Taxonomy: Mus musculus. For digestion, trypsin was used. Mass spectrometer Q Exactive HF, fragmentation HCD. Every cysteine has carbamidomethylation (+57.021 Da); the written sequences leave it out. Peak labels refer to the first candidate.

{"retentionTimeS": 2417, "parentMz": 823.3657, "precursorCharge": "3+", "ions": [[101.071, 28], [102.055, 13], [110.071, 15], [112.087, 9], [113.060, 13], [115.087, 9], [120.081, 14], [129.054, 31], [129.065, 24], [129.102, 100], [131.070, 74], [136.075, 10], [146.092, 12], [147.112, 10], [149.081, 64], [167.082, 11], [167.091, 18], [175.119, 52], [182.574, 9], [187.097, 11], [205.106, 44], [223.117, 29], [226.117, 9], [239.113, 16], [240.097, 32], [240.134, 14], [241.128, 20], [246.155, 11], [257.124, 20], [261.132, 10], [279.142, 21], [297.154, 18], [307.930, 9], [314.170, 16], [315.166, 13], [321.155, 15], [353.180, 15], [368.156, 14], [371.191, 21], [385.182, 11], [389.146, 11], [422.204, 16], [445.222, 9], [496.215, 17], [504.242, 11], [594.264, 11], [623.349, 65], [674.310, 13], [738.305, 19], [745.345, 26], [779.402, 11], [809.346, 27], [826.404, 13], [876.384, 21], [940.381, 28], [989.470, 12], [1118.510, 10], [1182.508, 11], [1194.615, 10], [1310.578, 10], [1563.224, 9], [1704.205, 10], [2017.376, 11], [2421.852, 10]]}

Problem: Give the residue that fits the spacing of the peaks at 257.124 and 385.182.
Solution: The step is 128.058; glutamine (Q) has residue mass 128.059 and matches it.

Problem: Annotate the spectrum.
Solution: 101.071 = a1; 102.055 = immonium E; 112.087 = immonium R-NH3; 175.119 = y1; 239.113 = b2-H2O; 240.097 = b2-NH3; 246.155 = y2; 257.124 = b2; 353.180 = int. QEL-H2O; 368.156 = b3-NH3; 371.191 = int. QEL; 385.182 = b3; 389.146 = int. QME; 496.215 = b4-NH3; 504.242 = y4; 674.310 = y6-CH4SO; 738.305 = y6; 745.345 = y7-CH4SO; 809.346 = y7; 876.384 = y8-CH4SO; 940.381 = y8; 989.470 = y9-CH4SO; 1118.510 = y10-CH4SO; 1182.508 = y10; 1310.578 = y11

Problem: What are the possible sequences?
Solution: QQQQMEQEKQELMASM[+15.9949]EEAR (0.99)